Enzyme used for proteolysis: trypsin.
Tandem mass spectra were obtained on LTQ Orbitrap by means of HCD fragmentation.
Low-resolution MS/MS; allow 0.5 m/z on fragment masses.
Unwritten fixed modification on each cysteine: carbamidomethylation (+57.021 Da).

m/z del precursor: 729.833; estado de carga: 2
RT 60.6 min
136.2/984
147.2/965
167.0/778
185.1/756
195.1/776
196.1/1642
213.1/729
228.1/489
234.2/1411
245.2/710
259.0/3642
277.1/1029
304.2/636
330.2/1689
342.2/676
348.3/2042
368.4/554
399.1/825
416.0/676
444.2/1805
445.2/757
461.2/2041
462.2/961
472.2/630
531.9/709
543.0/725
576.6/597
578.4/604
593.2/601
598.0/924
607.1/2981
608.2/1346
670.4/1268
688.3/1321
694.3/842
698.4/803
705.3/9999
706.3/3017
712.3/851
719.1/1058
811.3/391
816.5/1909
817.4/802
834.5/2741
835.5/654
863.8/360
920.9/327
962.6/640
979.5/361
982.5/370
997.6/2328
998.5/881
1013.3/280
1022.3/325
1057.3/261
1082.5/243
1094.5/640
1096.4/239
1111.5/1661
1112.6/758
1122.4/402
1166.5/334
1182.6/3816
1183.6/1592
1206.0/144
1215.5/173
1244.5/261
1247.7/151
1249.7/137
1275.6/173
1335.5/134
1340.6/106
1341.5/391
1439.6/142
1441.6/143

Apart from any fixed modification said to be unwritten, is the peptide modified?
Yes, it carries oxidation on M2.

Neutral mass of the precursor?
Multiplying (m/z − 1.00728) by 2 gives a neutral mass of 1457.651 Da.

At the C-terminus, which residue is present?
Lysine, K.

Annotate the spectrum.
136.2,imm. Y
147.2,y1
234.2,y2
259.0,b2-H2O
277.1,b2
330.2,b3-H2O or y3-H2O
348.3,y3 or b3
444.2,b4-H2O
461.2,y4
462.2,b4
607.1,b5-H2O
688.3,y6-NH3
705.3,y6
706.3,y6 isotope
816.5,y7-H2O
834.5,y7
835.5,y7 isotope
979.5,y8-H2O
997.6,y8
998.5,y8 isotope
1111.5,y9 or b9
1182.6,y10
1183.6,y10 isotope

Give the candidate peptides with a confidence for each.
- EM(+15.99)ANYEPFLNSK, 99%

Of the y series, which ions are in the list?
y1, y2, y4, y6, y7, y8 and y10.

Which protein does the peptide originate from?
Vitellogenin 3, phosvitinless isoform X1 (vtg3, A0AC58GPD5), residues 28 to 39.

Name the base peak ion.
m/z 705.3 is identified as y6, representing the last 6 residues (PFLNSK), charge 1+.